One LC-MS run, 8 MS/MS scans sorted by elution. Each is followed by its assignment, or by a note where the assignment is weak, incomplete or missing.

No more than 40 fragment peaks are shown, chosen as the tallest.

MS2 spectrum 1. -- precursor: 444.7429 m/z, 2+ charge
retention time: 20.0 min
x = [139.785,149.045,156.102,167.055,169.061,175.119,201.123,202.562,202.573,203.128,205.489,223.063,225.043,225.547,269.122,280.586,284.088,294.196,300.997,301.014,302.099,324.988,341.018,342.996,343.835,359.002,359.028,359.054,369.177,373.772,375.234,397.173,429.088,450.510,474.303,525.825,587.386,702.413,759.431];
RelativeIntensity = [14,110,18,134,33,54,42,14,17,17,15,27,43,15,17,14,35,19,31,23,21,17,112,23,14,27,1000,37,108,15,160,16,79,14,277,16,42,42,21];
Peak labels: 175.119 (y(1)), 375.234 (y(2)), 474.303 (y(3)), 587.386 (y(4)), 294.196 (y(4)(2+)), 702.413 (y(5)), 759.431 (y(6)), 302.099 (b(3)), 169.061 (b(2)-H2O), 284.088 (b(3)-H2O), 397.173 (b(4)-H2O)
Top hit: EGDIVK(+72.02)R
Confidence in the match: moderate

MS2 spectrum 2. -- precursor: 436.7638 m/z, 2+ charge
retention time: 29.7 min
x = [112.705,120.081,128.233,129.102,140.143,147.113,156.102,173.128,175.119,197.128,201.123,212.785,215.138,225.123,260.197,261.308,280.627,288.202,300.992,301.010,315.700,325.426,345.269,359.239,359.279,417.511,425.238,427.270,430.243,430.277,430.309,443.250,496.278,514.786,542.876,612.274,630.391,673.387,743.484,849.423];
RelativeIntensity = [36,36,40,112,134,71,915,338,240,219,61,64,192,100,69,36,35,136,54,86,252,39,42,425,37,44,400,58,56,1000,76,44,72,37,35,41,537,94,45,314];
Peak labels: 175.119 (y(1)), 288.202 (y(2)), 359.239 (y(3)), 430.277 (y(4)), 630.391 (y(5)), 315.700 (y(5)(2+)), 443.250 (b(3)), 225.123 (b(2)-H2O), 425.238 (b(3)-H2O), 496.278 (b(4)-H2O), 215.138 (a(2))
Top hit: ELK(+72.02)AALR
Confidence in the match: high
Mods: lactylation on K3; Theoretical neutral mass: 871.5127 Da; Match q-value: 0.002

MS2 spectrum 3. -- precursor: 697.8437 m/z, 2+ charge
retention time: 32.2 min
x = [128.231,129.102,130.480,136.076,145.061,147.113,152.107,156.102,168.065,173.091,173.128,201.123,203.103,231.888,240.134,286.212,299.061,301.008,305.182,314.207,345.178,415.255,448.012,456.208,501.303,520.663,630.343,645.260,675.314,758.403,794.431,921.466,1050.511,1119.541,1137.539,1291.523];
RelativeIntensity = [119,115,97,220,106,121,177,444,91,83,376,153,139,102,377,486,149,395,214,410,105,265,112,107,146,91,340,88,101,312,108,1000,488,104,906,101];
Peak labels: 147.113 (y(1)), 921.466 (y(7)), 1050.511 (y(8)), 1137.539 (y(9)), 345.178 (b(3)), 129.102 (y(1)-H2O), 758.403 (y(6)-CH4SO), 1119.541 (y(9)-H2O), 240.134 (b(2)-H2O), 456.208 (b(4)-H2O)
Top hit: KESEVGEM(+15.99)K(+86.04)QK
Confidence in the match: very low
Other contenders: EKSEVGEM(+15.99)K(+86.04)QK [very low]

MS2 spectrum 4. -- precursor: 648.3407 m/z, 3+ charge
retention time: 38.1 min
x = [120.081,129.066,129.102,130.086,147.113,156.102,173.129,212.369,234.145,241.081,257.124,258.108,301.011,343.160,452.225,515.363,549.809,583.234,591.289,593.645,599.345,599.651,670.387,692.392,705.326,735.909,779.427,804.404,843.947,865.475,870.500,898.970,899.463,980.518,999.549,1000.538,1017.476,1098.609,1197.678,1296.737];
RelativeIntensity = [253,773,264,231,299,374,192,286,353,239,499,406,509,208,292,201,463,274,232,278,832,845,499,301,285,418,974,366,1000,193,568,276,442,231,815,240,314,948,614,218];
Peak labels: 147.113 (y(1)), 234.145 (y(2)), 670.387 (y(5)), 870.500 (y(7)), 999.549 (y(8)), 1098.609 (y(9)), 549.809 (y(9)(2+)), 1197.678 (y(10)), 599.345 (y(10)(2+)), 1296.737 (y(11)), 692.392 (y(12)(2+)), 735.909 (y(13)(2+)), 779.427 (y(14)(2+)), 843.947 (y(15)(2+)), 129.066 (b(2)), 257.124 (b(3)), 129.102 (y(1)-H2O), 130.086 (y(1)-NH3), 899.463 (y(16)-NH3(2+)), 258.108 (internal-QE)
Top hit: GAQESSSVVVETVHK(+72.02)VSK
Confidence in the match: high
Mods: lactylation on K15; Theoretical neutral mass: 1942.0007 Da; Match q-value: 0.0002

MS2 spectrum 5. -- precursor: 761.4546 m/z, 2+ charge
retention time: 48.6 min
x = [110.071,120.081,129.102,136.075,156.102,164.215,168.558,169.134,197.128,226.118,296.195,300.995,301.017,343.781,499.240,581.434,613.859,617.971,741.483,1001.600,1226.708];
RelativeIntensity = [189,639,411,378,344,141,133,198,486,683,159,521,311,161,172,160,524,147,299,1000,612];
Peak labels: 741.483 (y(6)), 1001.600 (y(8)), 1226.708 (y(10)), 613.859 (y(10)(2+)), 197.128 (b(2)), 296.195 (b(3)), 129.102 (y(1)-H2O), 169.134 (a(2)), 226.118 (internal-PQ), 136.075 (imm. Y)
Top hit: VPVPQPYPVK(+72.02)VVK
Confidence in the match: very low

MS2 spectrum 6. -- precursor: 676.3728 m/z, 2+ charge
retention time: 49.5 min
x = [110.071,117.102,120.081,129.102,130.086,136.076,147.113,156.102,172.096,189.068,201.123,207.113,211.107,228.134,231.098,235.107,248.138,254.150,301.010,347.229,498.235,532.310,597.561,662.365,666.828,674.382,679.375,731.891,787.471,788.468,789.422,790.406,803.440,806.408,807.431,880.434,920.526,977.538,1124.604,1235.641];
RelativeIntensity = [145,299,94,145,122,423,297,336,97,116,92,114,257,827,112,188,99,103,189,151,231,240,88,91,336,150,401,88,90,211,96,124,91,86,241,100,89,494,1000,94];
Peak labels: 147.113 (y(1)), 347.229 (y(2)), 532.310 (y(4)), 679.375 (y(5)), 807.431 (y(6)), 920.526 (y(7)), 977.538 (y(8)), 1124.604 (y(9)), 228.134 (b(2)), 129.102 (y(1)-H2O), 130.086 (y(1)-NH3), 790.406 (y(6)-NH3), 1235.641 (y(10)-NH3), 211.107 (b(2)-NH3), 120.081 (imm. F)
Top hit: VQFGIQFGQK(+72.02)K
Confidence in the match: high
Mods: lactylation on K10; Theoretical neutral mass: 1350.7296 Da; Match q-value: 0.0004

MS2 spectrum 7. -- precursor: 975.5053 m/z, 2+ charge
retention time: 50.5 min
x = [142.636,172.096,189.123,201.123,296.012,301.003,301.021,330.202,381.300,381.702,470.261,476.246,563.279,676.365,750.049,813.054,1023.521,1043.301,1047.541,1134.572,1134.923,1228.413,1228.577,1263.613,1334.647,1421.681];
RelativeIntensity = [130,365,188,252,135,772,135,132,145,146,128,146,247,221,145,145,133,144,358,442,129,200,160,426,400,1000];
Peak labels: 476.246 (y(4)), 563.279 (y(5)), 676.365 (y(6)), 1047.541 (y(10)), 1134.572 (y(11)), 1263.613 (y(12)), 1334.647 (y(13)), 1421.681 (y(14)), 201.123 (b(2))
Top hit: SLLK(+86.04)SAESGNTVLSSVDR via the M+1 peak
Confidence in the match: high
Mods: hydroxyisobutyrylation on K4; Theoretical neutral mass: 1948.0113 Da

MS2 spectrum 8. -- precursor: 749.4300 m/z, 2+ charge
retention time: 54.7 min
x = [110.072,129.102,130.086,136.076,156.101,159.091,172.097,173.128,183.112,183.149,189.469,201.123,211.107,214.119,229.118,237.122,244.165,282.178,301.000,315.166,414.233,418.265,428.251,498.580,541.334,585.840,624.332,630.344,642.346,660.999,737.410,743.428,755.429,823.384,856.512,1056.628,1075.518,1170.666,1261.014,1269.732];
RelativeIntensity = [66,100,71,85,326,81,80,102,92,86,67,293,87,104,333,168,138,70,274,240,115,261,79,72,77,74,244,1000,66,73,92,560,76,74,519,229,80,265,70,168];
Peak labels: 418.265 (y(4)), 630.344 (y(6)), 743.428 (y(7)), 856.512 (y(8)), 1056.628 (y(9)), 1170.666 (y(10)), 585.840 (y(10)(2+)), 1269.732 (y(11)), 229.118 (b(2)), 642.346 (b(5)), 755.429 (b(6)), 129.102 (y(1)-H2O), 130.086 (y(1)-NH3), 211.107 (b(2)-H2O), 624.332 (b(5)-H2O), 737.410 (b(6)-H2O), 201.123 (a(2)), 214.119 (internal-VN), 315.166 (internal-NK(+72.02)), 414.233 (internal-VNK(+72.02)), 428.251 (internal-NK(+72.02)L), 541.334 (internal-NK(+72.02)LL)
Top hit: EVVNK(+72.02)LLPDSIAK
Confidence in the match: high
Mods: lactylation on K5; Theoretical neutral mass: 1496.8450 Da; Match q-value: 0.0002

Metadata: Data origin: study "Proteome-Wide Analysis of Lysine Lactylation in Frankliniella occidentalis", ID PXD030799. Species: Frankliniella sp. BIOUG14947-G11. The sample: material: whole insect; extract: anti-lactyllysine immunoaffinity enrichment. Digestion enzyme: trypsin. The instrument was Q Exactive HF, and the fragmentation method was HCD.